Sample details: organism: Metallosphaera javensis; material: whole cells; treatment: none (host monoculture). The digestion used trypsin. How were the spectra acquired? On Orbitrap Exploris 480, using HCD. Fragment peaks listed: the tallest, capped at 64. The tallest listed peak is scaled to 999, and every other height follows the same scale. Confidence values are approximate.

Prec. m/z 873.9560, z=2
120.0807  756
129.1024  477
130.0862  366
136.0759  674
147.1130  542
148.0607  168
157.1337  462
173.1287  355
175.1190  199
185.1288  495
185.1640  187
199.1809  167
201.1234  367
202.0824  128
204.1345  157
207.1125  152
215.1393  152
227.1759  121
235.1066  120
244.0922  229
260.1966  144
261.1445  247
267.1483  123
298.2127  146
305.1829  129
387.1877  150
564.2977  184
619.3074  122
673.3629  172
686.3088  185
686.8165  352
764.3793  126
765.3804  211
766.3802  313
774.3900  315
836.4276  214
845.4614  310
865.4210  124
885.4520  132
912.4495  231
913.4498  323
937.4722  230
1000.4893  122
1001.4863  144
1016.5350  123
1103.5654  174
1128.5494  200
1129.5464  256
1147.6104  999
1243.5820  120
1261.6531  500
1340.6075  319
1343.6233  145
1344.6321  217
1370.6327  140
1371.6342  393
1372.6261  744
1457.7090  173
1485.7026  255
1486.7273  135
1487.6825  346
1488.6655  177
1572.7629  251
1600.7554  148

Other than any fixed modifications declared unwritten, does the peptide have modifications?
No, there is none to report.

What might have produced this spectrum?
- AISDVNPLTYAAELNR (0.99)

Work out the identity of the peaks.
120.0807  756 unknown
129.1024  477 unknown
130.0862  366 unknown
136.0759  674 imm. Y
147.1130  542 unknown
148.0607  168 unknown
157.1337  462 a2
173.1287  355 unknown
175.1190  199 y1
185.1288  495 b2
185.1640  187 unknown
199.1809  167 unknown
201.1234  367 unknown
202.0824  128 unknown
204.1345  157 unknown
207.1125  152 unknown
215.1393  152 unknown
227.1759  121 unknown
235.1066  120 unknown
244.0922  229 unknown
260.1966  144 unknown
261.1445  247 unknown
267.1483  123 unknown
298.2127  146 unknown
305.1829  129 unknown
387.1877  150 b4
564.2977  184 unknown
619.3074  122 unknown
673.3629  172 y6
686.3088  185 unknown
686.8165  352 unknown
764.3793  126 unknown
765.3804  211 unknown
766.3802  313 unknown
774.3900  315 unknown
836.4276  214 y7
845.4614  310 unknown
865.4210  124 unknown
885.4520  132 unknown
912.4495  231 unknown
913.4498  323 unknown
937.4722  230 y8
1000.4893  122 unknown
1001.4863  144 unknown
1016.5350  123 unknown
1103.5654  174 unknown
1128.5494  200 b11-17
1129.5464  256 b11-17 isotope
1147.6104  999 y10
1243.5820  120 unknown
1261.6531  500 y11
1340.6075  319 unknown
1343.6233  145 unknown
1344.6321  217 unknown
1370.6327  140 unknown
1371.6342  393 unknown
1372.6261  744 unknown
1457.7090  173 unknown
1485.7026  255 unknown
1486.7273  135 unknown
1487.6825  346 unknown
1488.6655  177 unknown
1572.7629  251 unknown
1600.7554  148 unknown

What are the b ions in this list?
b2 and b4.